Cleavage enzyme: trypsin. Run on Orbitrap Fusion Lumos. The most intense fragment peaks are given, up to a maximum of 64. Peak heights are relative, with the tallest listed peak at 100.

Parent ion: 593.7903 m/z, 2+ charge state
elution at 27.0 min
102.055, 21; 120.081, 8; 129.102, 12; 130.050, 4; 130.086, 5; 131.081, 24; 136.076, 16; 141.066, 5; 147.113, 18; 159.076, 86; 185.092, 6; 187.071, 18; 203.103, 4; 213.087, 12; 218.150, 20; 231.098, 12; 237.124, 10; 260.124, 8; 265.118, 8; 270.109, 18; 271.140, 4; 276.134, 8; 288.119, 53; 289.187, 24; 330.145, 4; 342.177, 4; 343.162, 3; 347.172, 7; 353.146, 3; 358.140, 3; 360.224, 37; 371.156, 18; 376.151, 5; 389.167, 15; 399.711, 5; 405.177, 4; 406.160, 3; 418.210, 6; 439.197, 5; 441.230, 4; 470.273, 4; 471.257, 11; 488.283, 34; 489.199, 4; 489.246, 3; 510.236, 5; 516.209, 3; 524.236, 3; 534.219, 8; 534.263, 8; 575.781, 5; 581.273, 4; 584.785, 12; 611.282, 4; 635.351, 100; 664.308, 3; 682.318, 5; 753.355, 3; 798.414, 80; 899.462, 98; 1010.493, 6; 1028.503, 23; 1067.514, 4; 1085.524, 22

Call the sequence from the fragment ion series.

The precursor's neutral mass is 1185.566 Da, given m/z 593.7903 and charge 2+.

Series: y; read from: C-terminus; start: water plus a proton (19.018):
y1 147.113: +128.095 = K
y2 218.150: +71.037 = A
y3 289.187: +71.037 = A
y4 360.224: +71.037 = A
y5 488.283: +128.059 = Q
y6 635.351: +147.068 = F
y7 798.414: +163.063 = Y
y8 899.462: +101.048 = T
y9 1028.503: +129.041 = E
y10 1085.524: +57.021 = G
Remaining mass between the last y ion and MH+: 101.05 = T

b ladder from the N-terminus, baseline proton = 1.007:
b2 159.076: +158.069 = a gap (could be A + S, or G + T, in either order)
b3 288.119: +129.043 = E
b4 389.167: +101.048 = T

Answer: the peptide is TGETYFQAAAK, with calculated mass 1185.567 Da.

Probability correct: 99%
Fragment assignments: 102.055: imm E | 120.081: imm F | 129.102: y(1)-H2O | 130.086: y(1)-NH3 | 131.081: a(2) | 136.076: imm Y | 141.066: b(2)-H2O | 147.113: y(1) | 159.076: b(2) | 187.071: int GE | 203.103: int ET-CO | 213.087: int ET-H2O | 218.150: y(2) | 231.098: int ET | 237.124: int TY-CO | 260.124: a(3) | 265.118: int TY | 270.109: b(3)-H2O | 271.140: int QAA | 276.134: int FQ | 288.119: b(3) | 289.187: y(3) | 342.177: int QAAA | 347.172: int FQA | 360.224: y(4) | 371.156: b(4)-H2O | 389.167: b(4) | 399.711: y(7)^2 | 418.210: int FQAA | 439.197: int YFQ | 441.230: y(8)-H2O^2 | 471.257: y(5)-NH3 | 488.283: y(5) | 510.236: int YFQA | 534.219: b(5)-H2O | 534.263: y(10)-H2O^2 | 584.785: parent-H2O^2 | 635.351: y(6) | 798.414: y(7) | 899.462: y(8) | 1010.493: y(9)-H2O | 1028.503: y(9) | 1067.514: y(10)-H2O | 1085.524: y(10)